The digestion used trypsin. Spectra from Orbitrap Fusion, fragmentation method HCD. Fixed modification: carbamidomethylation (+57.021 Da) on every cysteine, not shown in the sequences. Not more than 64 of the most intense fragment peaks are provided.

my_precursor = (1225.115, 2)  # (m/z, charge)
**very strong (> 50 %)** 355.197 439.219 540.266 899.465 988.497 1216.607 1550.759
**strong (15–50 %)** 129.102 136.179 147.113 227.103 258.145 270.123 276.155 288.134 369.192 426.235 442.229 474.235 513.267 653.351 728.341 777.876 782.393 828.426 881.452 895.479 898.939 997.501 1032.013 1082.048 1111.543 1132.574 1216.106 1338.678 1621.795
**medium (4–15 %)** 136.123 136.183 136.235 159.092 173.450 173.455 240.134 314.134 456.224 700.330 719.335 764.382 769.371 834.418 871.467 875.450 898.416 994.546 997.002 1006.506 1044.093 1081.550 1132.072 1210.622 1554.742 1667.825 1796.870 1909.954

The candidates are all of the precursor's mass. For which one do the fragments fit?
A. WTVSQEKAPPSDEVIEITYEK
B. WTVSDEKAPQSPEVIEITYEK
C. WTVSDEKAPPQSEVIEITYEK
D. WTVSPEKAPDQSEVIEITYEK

Option D. Counting the matched b and y ions gives 22 for A, 22 for B, 25 for C and 31 for D.

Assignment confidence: 0.99
Fragment matches: y1-H2O = 129.102, y1 = 147.113, W immonium = 159.092, internal PE = 227.103, y2-H2O = 258.145, b2-H2O = 270.123, y2 = 276.155, b2 = 288.134, internal SPE = 314.134, internal PEK = 355.197, b3-H2O = 369.192, internal PEKA = 426.235, y3 = 439.219, internal SPEK = 442.229, b4-H2O = 456.224, b4 = 474.235, y4 = 540.266, y5 = 653.351, b6 = 700.330, b13-H2O++ = 719.335, b13++ = 728.341, y6-H2O = 764.382, b14++ = 777.876, y6 = 782.393, b7 = 828.426, b15++ = 834.418, a8 = 871.467, y15++ = 875.450, b8-H2O = 881.452, y7 = 895.479, b16++ = 898.939, b8 = 899.465, y17++ = 988.497, y8 = 994.546, b18-H2O++ = 997.002, b18-H2O++ iso1 = 997.501, y18++ = 1032.013, y19++ = 1081.550, y19++ iso1 = 1082.048, b10 = 1111.543, y20++ = 1132.072, y20++ iso1 = 1132.574, y10 = 1210.622, prec-H2O++ = 1216.106, prec-NH3++ = 1216.607, y11 = 1338.678, y13 = 1550.759, b14 = 1554.742, y14 = 1621.795, b15 = 1667.825, b16 = 1796.870, b17 = 1909.954